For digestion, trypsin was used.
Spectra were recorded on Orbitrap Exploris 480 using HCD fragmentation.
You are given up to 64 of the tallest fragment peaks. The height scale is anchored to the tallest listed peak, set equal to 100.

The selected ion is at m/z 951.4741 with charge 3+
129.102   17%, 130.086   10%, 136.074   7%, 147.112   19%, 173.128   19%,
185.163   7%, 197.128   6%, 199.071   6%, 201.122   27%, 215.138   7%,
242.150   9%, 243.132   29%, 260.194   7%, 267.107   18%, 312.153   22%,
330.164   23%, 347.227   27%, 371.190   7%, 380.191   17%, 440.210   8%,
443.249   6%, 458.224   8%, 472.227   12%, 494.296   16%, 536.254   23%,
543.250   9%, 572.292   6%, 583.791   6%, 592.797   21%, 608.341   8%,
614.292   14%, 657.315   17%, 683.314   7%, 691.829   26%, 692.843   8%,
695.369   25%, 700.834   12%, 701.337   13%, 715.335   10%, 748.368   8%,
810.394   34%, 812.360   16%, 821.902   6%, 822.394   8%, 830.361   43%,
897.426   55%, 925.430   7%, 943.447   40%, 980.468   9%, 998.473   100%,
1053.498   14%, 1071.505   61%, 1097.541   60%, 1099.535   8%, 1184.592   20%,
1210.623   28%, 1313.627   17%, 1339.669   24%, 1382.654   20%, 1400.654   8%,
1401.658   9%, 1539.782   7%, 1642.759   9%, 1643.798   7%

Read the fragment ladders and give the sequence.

The precursor ion (m/z 951.4741, charge 3+) has a neutral mass of 2851.400 Da.

The y ions, taken from the C-terminus, build up from water plus a proton (19.018):
y1 147.112: +128.094 = K
y2 260.194: +113.082 = L/I
y3 347.227: +87.033 = S
y4 494.296: +147.069 = F
y5 608.341: +114.045 = N
y6 695.369: +87.028 = S
y7 810.394: +115.025 = D
y8 897.426: +87.032 = S
y9 998.473: +101.047 = T
y10 1097.541: +99.068 = V
y11 1210.623: +113.082 = L/I
y12 1339.669: +129.046 = E
y14 1539.782: +200.113 = maybe L/I + S, or T + V; order not shown
End of the y ladder to MH+: 1312.63 = a gap of unknown composition

From a start of one proton (1.007), the b ions read from the N-terminal end:
b2 267.107: +266.100 = maybe E + H; order not shown
b3 380.191: +113.084 = L/I
b4 543.250: +163.059 = Y
b5 614.292: +71.042 = A
b6 715.335: +101.043 = T
b7 830.361: +115.026 = D
b8 943.447: +113.086 = L/I
b9 1071.505: +128.058 = Q
b10 1184.592: +113.087 = L/I
b11 1313.627: +129.035 = E
b12 1400.654: +87.027 = S

Joining the ladders at b 1400.654 and y 1339.669: 113.09 = L/I

What the steps support is <266.100>LYATDLQLESLELVTSDSNFSLK; they leave the rest open. Read L as L or I.

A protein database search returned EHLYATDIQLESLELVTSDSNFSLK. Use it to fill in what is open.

266.100: EH, 266.102 by calculation
Its calculated mass is 2851.413 Da, and the precursor gives 2851.400.

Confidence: very likely
Explained peaks: y9+ at 998.473; b9+ at 1071.505; y10+ at 1097.541; y8+ at 897.426; b7+ at 830.361; b8+ at 943.447; y7+ at 810.394; internal LE at 243.132; y11+ at 1210.623; internal SL at 201.122; y3+ at 347.227; b12-H2O++ at 691.829; y6+ at 695.369; y12+ at 1339.669; b9++ at 536.254; internal TDI at 330.164; internal TDI-H2O at 312.153; b10++ at 592.797; b10+ at 1184.592; b12-H2O+ at 1382.654; y1+ at 147.112; internal SL-CO at 173.128; b2+ at 267.107; y1-H2O+ at 129.102; b11+ at 1313.627; b11++ at 657.315; b3+ at 380.191; b7-H2O+ at 812.360; y4+ at 494.296; b5+ at 614.292; b9-H2O+ at 1053.498; b12++ isotope at 701.337; b12++ at 700.834; b8++ at 472.227; y1-NH3+ at 130.086; b6+ at 715.335; y9-H2O+ at 980.468; b4+ at 543.250; internal IQ at 242.150; b12+ isotope at 1401.658; b12+ at 1400.654; b13-H2O++ at 748.368; y5+ at 608.341; y8-H2O++ at 440.210; internal TDIQ at 458.224; b8-H2O+ at 925.430; y2+ at 260.194; internal LE-CO at 215.138; imm(Y) at 136.074; y14+ at 1539.782; internal QLE at 371.190; b10-H2O++ at 583.791; b14++ at 821.902; internal LESL at 443.249